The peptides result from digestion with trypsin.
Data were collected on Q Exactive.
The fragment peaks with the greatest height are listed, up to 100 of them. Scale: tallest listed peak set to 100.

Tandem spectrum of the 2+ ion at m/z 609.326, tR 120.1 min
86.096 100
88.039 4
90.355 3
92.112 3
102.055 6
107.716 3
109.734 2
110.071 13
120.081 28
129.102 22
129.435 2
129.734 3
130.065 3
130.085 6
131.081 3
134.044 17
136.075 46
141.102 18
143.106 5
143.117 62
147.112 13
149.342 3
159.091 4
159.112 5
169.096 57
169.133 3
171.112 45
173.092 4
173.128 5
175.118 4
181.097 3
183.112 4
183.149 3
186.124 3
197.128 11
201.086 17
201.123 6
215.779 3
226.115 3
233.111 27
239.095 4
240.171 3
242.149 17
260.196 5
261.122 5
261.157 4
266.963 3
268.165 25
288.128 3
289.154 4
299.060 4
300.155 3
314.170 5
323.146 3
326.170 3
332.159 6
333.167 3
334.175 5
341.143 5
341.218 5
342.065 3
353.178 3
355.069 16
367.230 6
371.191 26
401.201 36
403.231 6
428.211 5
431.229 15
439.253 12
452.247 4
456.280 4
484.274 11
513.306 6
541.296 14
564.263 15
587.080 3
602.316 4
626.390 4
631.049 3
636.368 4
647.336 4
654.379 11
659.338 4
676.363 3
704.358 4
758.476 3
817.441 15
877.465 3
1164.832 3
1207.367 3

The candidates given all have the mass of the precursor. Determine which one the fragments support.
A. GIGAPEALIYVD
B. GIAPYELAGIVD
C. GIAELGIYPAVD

C
b and y ions matched: 3 for A, 4 for B and 11 for C.

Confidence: secure
Fragment assignments:
mz,ion
86.096,immonium L/I
88.039,immonium D
102.055,immonium E
134.044,y1
136.075,immonium Y
141.102,int. PA-CO
143.117,a2
169.096,int. PA
171.112,b2
173.092,int. AE-CO
201.086,int. AE
233.111,y2
242.149,b3
261.122,int. YP
268.165,int. PAV
300.155,int. ELG
314.170,int. IAE
332.159,int. YPA
334.175,int. GIY
353.178,b4-H2O
371.191,b4
401.201,y4
431.229,int. GIYP
456.280,a5
484.274,b5
541.296,b6
564.263,y5
636.368,b7-H2O
654.379,b7
659.338,y6-H2O
817.441,b8